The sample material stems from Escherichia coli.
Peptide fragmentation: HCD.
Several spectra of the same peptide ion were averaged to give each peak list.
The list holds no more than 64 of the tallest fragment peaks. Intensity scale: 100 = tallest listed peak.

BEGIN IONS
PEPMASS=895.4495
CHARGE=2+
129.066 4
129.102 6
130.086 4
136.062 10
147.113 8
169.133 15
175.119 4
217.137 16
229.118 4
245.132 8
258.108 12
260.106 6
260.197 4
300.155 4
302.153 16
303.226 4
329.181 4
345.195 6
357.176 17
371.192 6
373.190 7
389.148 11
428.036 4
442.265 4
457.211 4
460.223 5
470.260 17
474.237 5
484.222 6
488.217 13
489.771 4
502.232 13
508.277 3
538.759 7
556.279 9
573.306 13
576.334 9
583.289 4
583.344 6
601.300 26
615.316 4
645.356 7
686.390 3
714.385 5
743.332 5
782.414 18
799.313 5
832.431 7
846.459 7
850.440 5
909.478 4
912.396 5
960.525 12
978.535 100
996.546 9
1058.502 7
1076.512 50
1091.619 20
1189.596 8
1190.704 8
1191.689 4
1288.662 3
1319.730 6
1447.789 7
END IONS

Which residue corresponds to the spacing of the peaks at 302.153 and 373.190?
The spacing comes out at 71.037. That corresponds to alanine (A), residue mass 71.037.

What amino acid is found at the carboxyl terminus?
Lysine, symbol K.

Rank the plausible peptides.
LMGAEVIPVHS[Phospho]GSATLK
Probability correct: 0.85
Could also be: LMGAEVIPVHSGS[Phospho]ATLK (0.05)
The peaks do not settle the modification site.

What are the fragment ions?
129.066 = int. GA, 129.102 = y1-H2O, 130.086 = y1-NH3, 147.113 = y1, 217.137 = a2, 229.118 = int. EV, 245.132 = b2, 258.108 = int. GAE, 260.106 = int. MGA, 260.197 = y2, 300.155 = int. AEV, 302.153 = b3, 345.195 = a4, 357.176 = int. GAEV, 373.190 = b4, 389.148 = int. MGAE, 474.237 = a5, 484.222 = b5-H2O, 489.771 = y10-H3PO4++, 502.232 = b5, 538.759 = y10++, 573.306 = a6, 576.334 = y6, 583.289 = b6-H2O, 601.300 = b6, 645.356 = y7-H3PO4, 686.390 = a7, 714.385 = b7, 743.332 = y7, 782.414 = y8-H3PO4, 846.459 = prec-H3PO4++, 978.535 = y10-H3PO4, 1058.502 = y10-H2O, 1076.512 = y10, 1091.619 = y11-H3PO4, 1189.596 = y11, 1288.662 = y12, 1319.730 = y13-H3PO4, 1447.789 = y15-H3PO4

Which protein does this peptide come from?
Tryptophan synthase beta chain (trpB, P0A879), residues 151 to 167.

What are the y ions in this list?
y1, y2, y6, y7, y10, y11 and y12.

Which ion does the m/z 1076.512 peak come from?
The identity of the m/z 1076.512 peak is y10: the last 10 residues (PVHSGSATLK), charge 1+.

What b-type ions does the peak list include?
b2, b3, b4, b5, b6 and b7.